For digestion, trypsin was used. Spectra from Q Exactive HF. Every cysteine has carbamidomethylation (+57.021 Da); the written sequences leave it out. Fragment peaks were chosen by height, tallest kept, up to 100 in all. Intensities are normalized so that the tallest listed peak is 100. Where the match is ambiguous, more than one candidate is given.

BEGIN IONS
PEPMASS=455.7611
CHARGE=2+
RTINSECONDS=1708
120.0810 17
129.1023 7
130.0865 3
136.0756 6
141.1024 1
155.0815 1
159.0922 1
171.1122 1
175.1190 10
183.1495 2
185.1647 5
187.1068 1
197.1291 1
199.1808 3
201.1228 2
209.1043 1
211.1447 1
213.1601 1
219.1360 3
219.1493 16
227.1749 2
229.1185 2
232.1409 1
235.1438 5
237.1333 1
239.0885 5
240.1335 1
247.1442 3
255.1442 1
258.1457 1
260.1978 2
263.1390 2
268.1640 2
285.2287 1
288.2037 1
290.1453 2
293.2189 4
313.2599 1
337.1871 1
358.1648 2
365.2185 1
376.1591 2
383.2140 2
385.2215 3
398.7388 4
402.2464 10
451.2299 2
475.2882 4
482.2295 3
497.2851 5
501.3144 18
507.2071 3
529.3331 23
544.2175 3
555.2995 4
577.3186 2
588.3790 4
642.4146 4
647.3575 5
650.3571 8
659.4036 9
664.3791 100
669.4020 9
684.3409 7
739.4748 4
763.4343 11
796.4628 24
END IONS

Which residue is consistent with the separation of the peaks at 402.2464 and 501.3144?
gap=99.0680; residue=valine (V); residue mass=99.0684

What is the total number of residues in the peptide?
The peptide has 7 residues.

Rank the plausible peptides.
FVYVLNR - probable

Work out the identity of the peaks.
120.0810 = imm(F), 136.0756 = imm(Y), 175.1190 = y_1, 185.1647 = internal VL-CO, 213.1601 = internal VL, 219.1493 = a_2, 235.1438 = internal VY-CO, 247.1442 = b_2, 263.1390 = internal VY, 385.2215 = y_3-NH3, 402.2464 = y_3, 475.2882 = internal VYVL, 501.3144 = y_4, 647.3575 = y_5-NH3, 664.3791 = y_5

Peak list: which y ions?
y1, y3, y4 and y5.

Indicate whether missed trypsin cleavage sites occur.
There are none.

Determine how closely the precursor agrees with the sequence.
Using the theoretical m/z of 455.7609, one obtains an error of +0.4 ppm.